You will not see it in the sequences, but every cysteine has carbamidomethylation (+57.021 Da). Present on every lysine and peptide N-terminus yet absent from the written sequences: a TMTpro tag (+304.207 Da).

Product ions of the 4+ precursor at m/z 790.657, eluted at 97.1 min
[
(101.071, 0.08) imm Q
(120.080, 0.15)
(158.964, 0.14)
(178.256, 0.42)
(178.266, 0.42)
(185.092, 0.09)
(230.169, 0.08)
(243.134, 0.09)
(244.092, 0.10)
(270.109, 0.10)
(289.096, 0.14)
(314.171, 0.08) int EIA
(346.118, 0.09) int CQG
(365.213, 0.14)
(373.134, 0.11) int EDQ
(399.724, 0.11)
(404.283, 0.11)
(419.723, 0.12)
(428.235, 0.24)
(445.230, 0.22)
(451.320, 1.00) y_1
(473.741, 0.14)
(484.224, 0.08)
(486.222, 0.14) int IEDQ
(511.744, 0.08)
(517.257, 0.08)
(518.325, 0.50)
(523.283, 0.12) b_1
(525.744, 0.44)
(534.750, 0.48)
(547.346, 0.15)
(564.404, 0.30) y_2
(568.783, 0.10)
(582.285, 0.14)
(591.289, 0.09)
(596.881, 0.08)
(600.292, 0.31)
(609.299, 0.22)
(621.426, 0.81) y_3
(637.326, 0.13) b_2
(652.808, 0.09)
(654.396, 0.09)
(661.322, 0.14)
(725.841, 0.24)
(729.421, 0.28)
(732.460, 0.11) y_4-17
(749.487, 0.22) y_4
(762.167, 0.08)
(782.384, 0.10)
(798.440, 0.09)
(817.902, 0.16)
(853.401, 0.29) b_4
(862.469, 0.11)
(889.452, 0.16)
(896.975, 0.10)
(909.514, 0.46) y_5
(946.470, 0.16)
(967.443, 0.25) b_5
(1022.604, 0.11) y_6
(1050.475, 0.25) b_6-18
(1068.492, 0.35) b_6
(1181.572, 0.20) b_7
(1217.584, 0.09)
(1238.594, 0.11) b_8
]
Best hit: W[Dioxidation]NTDNTLGTEIAIEDQICQGLK
Reliability: 90%
Modifications: dioxidation on W1
Molecular formula: C123[13C]14H221N31[15N]4O47S
Theoretical neutral mass: 3158.6051 Da
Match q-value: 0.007
From protein: Non-selective voltage-gated ion channel VDAC2 (Vdac2, Q60930)
Residues whose order the peaks leave open: T3-D4, T9-Q16

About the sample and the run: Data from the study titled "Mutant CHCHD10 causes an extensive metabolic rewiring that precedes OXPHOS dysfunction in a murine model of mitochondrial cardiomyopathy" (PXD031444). The sample comes from Mus musculus. Conditions of this sample: material: heart. The protein sample was treated with trypsin for digestion. The instrument was Orbitrap Fusion Lumos, and the fragmentation method was HCD.